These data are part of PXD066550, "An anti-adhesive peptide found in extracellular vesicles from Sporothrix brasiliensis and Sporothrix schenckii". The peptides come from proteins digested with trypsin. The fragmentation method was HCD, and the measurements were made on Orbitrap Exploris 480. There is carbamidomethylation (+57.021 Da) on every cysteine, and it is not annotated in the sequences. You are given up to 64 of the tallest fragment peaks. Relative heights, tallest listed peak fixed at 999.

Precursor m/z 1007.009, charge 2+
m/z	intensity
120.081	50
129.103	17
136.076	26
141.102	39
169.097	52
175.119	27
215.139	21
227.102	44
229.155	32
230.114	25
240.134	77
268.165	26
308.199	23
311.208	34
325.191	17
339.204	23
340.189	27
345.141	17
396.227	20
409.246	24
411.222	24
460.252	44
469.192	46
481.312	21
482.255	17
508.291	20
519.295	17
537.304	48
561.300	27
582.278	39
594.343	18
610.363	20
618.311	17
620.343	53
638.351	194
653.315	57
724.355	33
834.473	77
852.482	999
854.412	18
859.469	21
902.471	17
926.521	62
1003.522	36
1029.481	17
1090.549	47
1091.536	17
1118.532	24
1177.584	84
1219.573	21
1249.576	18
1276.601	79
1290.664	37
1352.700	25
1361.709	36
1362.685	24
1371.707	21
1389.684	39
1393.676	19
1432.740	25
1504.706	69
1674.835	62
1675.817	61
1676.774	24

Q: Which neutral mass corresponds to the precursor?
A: 2012.003 Da. Working: subtract the proton mass 1.00728 from the m/z, then multiply by 2.

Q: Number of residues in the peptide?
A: Peptide length = 19 residues.

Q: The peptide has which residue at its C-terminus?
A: It is arginine (R).

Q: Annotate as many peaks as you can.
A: 1276.601: y11 | 240.134: b3 | 1504.706: y13 | 1674.835: y15 | 1675.817: b17 | 169.097: b2 | 1389.684: y12 | 141.102: a2 | 311.208: a4 | 175.119: y1 | 136.076: Y immonium | 1118.532: y9 | 339.204: b4 | 1219.573: y10 | 508.291: y4 | 396.227: b5 | 854.412: y7

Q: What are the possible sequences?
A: APAVGIDLGTTYSCVGIYR
Reliability: confident

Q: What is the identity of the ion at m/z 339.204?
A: m/z 339.204 = b4; the first 4 residues (APAV), charge 1+.

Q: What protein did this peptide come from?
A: Hsp70 chaperone (SSA2, A0ABP0DRQ3, Sporothrix epigloea), residues 2 to 20.

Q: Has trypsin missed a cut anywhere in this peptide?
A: There are none.